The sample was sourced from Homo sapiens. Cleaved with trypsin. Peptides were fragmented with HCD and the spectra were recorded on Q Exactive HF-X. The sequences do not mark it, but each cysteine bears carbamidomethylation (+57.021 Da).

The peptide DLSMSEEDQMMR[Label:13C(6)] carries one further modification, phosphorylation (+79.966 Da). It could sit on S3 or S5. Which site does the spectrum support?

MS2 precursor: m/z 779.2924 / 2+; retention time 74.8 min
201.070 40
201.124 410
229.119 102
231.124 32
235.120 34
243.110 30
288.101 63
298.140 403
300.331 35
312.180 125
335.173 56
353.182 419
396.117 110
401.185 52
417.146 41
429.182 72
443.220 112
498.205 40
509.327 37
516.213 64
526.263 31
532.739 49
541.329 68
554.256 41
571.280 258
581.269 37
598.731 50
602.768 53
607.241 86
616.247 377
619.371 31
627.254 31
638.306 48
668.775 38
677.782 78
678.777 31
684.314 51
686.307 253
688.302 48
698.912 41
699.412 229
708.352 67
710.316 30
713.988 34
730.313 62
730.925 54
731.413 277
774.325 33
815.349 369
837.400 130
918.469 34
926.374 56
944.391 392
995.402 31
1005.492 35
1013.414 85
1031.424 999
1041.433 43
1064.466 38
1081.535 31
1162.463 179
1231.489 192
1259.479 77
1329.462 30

The site of modification is S3; the peptide is DLS[Phospho]MSEEDQMMR[Label:13C(6)]. The assignment to S3 agrees with b3 at 396.117, y8 at 1031.424 and y9 at 1162.463, while the assignment to S5 does not.

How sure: firm, 99%
Fragment assignments: y8 1031.42; a2 201.12; b3-H3PO4 298.14; y7 944.39; y10-H3PO4++ 616.25; y6 815.35; y4 571.28; y5 686.31; y10-H3PO4 1231.49; y9 1162.46; y2 312.18; y3 443.22; b3 396.12; b2 229.12; y8-H2O 1013.41; b4-H3PO4 429.18; y8++ 516.21; y7-H2O 926.37; y4-NH3 554.26; y10 1329.46